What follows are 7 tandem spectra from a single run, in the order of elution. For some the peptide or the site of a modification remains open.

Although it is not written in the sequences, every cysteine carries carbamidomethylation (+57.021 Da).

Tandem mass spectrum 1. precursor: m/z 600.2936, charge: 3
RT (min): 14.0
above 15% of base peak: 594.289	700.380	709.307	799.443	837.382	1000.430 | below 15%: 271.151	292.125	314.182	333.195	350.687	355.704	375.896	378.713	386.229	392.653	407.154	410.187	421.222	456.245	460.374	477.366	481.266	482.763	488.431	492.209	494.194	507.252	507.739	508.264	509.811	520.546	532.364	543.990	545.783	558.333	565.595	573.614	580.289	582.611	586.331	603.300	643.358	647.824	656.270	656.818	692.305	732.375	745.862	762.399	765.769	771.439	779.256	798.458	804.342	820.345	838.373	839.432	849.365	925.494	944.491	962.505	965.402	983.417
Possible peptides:
* TRTQVGGVYQN(+0.98)SSSTGR (prob. 99%)
Elemental formula: C72H119N25O29 | Bond coverage: 9 of 16 | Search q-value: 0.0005 | From protein: TonB-dependent Receptor Plug Domain (SAMN05444388_10978, A0A1M5S0F2) | Residues: 444-460 | Order taken from the database: T1-Q4, S13-R17
Labelled peaks: 350.687 b7^2, 407.154 int. YQN(+0.98), 410.187 y8-H2O^2, 492.209 y9-NH3^2, 507.252 y5, 545.783 b10^2, 558.333 a5, 586.331 b5, 594.289 y6, 603.300 b11^2, 643.358 b6, 656.818 y13^2, 700.380 b7, 709.307 y7, 799.443 b8, 820.345 y8-NH3, 837.382 y8, 944.491 b9-H2O, 962.505 b9, 983.417 y9-NH3, 1000.430 y9

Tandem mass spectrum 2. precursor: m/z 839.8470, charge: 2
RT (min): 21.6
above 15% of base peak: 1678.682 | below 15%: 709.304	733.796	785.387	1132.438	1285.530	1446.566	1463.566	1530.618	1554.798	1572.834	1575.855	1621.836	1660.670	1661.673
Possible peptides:
* NTPYAAQMAAEDCSK with a sodium ion in place of a proton (+21.982 Da) (unlocalised) (prob. 40%)
Labelled peaks: 1132.438 y10, 1285.530 b12, 1446.566 y13-NH3, 1463.566 y13, 1678.682 p

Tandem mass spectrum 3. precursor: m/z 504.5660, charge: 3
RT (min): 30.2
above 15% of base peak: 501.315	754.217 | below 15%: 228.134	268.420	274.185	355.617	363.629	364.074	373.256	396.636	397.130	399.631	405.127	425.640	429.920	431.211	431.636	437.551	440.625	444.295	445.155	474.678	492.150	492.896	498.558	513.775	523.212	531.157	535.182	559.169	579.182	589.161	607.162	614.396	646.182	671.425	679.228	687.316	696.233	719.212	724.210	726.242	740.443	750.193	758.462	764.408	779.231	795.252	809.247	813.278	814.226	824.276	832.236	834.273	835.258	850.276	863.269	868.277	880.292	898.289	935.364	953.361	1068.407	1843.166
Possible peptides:
* SDHQDFSGIGAVVR plus an aluminium ion in place of three protons (+23.958 Da), site not determined (prob. 90%)
From protein: Susd and RagB outer membrane lipoprotein (SAMN05444388_10227, A0A1M5IBB6) | Residues: 328-341
Labelled peaks: 228.134 int. GIG, 274.185 y2, 373.256 y3, 444.295 y4, 492.150 b4, 498.558 p-H2O^3, 501.315 y5, 589.161 b5-H2O, 607.162 b5, 614.396 y6, 671.425 y7, 740.443 y8-H2O, 758.462 y8, 880.292 b8-H2O, 898.289 b8, 1068.407 b10

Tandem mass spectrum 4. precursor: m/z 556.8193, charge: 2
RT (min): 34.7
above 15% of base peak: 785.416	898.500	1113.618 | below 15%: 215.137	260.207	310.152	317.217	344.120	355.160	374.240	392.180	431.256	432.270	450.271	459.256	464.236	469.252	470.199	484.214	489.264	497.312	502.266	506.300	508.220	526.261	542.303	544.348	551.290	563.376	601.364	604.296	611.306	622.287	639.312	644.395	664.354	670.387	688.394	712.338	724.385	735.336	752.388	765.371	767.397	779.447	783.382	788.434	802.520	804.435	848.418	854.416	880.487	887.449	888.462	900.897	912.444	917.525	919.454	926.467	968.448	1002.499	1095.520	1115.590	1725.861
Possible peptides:
* TILDS(-18.01)GIGGGLK (prob. 70%)
* TILD(-18.01)SGIGGGLK (prob. 15%)
The doubt is over which residue is modified.
From protein: TonB-linked outer membrane protein, SusC/RagA family (SAMN05444388_10228, A0A1M5IBV6) | Residues: 537-548
Labelled peaks (first sequence): 215.137 b2, 317.217 y3, 355.160 int. LDS(-18.01)G, 374.240 y4, 431.256 y5, 506.300 y11^2, 544.348 y6, 551.290 b6-H2O, 601.364 y7, 664.354 b7-H2O, 670.387 y8, 767.397 y9-H2O, 785.416 y9, 880.487 y10-H2O, 898.500 y10

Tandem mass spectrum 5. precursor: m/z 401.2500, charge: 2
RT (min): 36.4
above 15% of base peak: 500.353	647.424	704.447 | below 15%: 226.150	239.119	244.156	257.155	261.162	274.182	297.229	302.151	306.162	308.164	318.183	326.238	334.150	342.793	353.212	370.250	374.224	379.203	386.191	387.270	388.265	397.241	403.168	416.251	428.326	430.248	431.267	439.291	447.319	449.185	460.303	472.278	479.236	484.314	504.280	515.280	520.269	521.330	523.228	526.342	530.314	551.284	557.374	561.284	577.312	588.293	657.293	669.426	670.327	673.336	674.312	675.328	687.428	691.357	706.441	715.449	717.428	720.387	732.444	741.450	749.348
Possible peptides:
* PGFIIVR (prob. 98%)
Elemental formula: C39H64N10O8 | Bond coverage: 5 of 6 | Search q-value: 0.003 | From protein: CarboxypepD_reg-like domain-containing protein (SAMN05444388_102348, A0A1M5J1J0) | Residues: 98-104 | Order taken from the database: V6-R7
Labelled peaks: 274.182 y2, 302.151 b3, 318.183 int. GFI, 370.250 y3-NH3, 387.270 y3, 431.267 int. GFII, 500.353 y4, 647.424 y5, 687.428 y6-NH3, 704.447 y6

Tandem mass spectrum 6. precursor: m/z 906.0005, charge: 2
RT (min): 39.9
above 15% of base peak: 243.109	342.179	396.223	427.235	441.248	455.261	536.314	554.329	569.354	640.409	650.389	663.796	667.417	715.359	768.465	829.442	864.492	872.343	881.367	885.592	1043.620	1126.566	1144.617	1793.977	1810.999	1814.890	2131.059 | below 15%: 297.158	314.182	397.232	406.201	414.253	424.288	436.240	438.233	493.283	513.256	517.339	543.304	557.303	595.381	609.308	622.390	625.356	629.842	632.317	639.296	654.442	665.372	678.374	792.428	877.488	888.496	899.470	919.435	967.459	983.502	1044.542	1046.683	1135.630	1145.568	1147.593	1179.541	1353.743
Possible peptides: none found

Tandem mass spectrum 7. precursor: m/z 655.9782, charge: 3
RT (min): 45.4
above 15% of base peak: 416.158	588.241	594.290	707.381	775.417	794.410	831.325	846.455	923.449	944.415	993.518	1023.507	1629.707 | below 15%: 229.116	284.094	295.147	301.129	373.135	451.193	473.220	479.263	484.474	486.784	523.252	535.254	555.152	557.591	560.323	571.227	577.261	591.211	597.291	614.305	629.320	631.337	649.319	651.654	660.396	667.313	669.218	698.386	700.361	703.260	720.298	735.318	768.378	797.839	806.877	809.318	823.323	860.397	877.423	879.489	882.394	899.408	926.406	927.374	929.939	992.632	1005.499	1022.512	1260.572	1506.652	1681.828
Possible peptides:
* NWDTADQLVESIN(+0.98)GFQK (prob. 95%)
Elemental formula: C86H128N22O31 | Bond coverage: 11 of 16 | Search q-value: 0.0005 | Order taken from the database: N1-W2, T4-A5, G14-K17
Labelled peaks: 301.129 b2, 416.158 b3, 479.263 y4, 577.261 y5-NH3, 588.241 b5, 594.290 y5, 703.260 b6, 707.381 y6, 794.410 y7, 831.325 b7, 923.449 y8, 926.406 b8-H2O, 927.374 b8-NH3, 944.415 b8, 1005.499 y9-NH3, 1022.512 y9

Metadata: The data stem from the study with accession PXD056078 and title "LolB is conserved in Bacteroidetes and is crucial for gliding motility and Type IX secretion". The sample was sourced from Flavobacterium johnsoniae. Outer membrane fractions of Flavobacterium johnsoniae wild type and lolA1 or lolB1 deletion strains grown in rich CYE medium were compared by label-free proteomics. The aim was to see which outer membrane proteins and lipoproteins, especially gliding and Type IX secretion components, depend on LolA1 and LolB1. The protease here was trypsin. Data acquired on timsTOF Pro.